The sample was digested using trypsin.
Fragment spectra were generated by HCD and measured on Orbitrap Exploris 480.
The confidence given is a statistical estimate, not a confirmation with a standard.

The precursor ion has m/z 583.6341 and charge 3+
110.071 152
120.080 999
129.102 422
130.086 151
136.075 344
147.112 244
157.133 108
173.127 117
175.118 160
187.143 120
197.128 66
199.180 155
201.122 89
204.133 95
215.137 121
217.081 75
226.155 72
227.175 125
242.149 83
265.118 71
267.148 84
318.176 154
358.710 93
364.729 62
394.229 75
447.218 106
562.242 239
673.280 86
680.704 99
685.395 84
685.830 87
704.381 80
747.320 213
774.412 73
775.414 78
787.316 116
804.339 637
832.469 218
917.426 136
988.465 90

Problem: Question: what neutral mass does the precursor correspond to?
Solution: (m/z − 1.00728) × 3 = 1747.880 Da.

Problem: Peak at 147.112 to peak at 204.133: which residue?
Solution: Gap of 57.021 observed, consistent with residue mass 57.021 for glycine (G).

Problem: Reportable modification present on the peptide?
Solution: No modifications to list.

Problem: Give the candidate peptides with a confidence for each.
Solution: PKLQFFALGGQDENGK - 99%

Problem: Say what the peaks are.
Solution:
immonium F	120.080
y1-H2O	129.102
y1-NH3	130.086
y1	147.112
y2	204.133
b2	226.155
int(LQ)	242.149
y3	318.176
y4	447.218
y5	562.242
y6-NH3	673.280
y7	747.320
y8-NH3	787.316
y8	804.339
b7	832.469
y9	917.426
y10	988.465

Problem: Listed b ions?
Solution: b2 and b7.

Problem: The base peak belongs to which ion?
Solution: The ion at m/z 120.080 is immonium F, corresponding to the immonium ion of phenylalanine.

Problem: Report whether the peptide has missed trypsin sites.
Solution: 1, on the C-terminal side of K2.